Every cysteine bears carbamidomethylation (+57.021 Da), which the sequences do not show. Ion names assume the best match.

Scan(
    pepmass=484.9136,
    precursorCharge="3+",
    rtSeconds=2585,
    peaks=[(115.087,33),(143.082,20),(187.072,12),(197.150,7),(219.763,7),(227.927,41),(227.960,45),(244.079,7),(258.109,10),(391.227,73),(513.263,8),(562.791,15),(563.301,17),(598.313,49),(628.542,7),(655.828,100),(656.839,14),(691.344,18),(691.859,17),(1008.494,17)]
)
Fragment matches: y(5)(2+) = 391.23; y(7)(2+) = 513.26; y(8)(2+) = 562.79; y(9)(2+) = 598.31; y(10)(2+) = 655.83; y(11)(2+) = 691.34; b(2) = 143.08; b(3) = 258.11; y(7)-NH3 = 1008.49; a(2) = 115.09; int. AD = 187.07
Ranked matches:
1. AADAVEDLRW(kyn)FR: 0.85
Modifications: oxidation to kynurenine on W10 | Formula: C64H97N19O20 | Mass error: +2.2 ppm | Bond coverage: 6 of 11 | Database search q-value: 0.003 | Residues whose order the peaks leave open: E6-D7, L8-R12

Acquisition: Species in the dataset: Mus musculus and Heterocephalus glaber. Experimental condition: extract: in-gel tryptic digest. Proteolytic enzyme: trypsin. Measured on Orbitrap Exploris 480 (HCD).